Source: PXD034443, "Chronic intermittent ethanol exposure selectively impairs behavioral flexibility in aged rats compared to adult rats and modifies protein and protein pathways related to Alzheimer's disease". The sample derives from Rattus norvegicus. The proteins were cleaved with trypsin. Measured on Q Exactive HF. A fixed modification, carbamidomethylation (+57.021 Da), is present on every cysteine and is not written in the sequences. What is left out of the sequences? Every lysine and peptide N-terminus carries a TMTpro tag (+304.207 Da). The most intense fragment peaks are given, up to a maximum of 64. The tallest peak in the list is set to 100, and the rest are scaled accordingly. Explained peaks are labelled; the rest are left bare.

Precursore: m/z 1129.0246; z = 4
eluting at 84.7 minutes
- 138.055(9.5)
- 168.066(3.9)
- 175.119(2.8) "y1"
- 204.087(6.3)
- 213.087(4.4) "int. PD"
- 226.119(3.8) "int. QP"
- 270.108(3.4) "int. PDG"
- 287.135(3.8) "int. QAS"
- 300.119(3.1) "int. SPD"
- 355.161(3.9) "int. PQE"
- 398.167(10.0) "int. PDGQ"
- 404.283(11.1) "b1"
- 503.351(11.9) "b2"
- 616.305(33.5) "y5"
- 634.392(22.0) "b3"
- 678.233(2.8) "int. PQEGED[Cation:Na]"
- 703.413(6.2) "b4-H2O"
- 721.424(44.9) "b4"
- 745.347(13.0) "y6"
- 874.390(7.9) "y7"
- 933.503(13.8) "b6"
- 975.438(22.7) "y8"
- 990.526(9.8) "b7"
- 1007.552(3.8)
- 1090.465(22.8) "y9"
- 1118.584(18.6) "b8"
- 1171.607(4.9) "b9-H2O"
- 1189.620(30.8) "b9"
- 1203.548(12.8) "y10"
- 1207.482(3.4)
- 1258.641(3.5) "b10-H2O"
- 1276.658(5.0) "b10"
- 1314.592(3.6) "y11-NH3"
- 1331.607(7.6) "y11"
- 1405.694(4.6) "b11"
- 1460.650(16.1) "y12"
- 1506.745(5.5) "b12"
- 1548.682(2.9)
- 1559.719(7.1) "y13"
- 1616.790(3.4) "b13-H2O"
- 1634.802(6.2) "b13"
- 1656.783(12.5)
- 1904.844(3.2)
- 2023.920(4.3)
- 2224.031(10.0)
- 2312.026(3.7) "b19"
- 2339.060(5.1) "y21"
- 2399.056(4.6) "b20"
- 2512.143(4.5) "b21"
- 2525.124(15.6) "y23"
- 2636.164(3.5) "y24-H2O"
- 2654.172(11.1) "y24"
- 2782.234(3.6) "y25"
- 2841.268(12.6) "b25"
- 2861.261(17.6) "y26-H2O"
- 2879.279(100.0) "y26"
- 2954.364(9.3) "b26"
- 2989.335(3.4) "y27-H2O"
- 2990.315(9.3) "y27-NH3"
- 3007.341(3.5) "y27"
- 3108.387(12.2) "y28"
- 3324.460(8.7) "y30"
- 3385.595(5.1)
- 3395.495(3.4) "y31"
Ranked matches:
  VVMSPDGQASETQPQEGEDSLGSANLVEQLDTEEPEQSR and a sodium ion in place of a proton (+21.982 Da), position not fixed by the fragments, 0.90
Protein match: Small ribosomal subunit protein mS27 (Mrps27, D4A3E8)
Position in protein: 289-327
Neutral mass: 4512.069 Da